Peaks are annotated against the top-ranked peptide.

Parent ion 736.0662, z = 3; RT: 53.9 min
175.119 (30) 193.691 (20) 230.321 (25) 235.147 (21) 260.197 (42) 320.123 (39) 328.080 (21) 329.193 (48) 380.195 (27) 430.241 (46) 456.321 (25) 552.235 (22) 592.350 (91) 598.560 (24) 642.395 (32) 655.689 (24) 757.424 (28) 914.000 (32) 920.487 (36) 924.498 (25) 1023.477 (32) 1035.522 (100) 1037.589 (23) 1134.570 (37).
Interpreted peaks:
260.197,y2 +IK
456.321,y4 +PV
592.350,y11^2
914.000,y17^2
380.195,b3 +LEH
1023.477,b9
Assignment: LEHGQLVMDPNRFGGVPVIK (60%)
Measured neutral mass: 2205.177 Da

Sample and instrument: Material from Aspergillus brasiliensis CBS 101740 was analysed. Proteins were digested with trypsin. MS used: Q Exactive HF.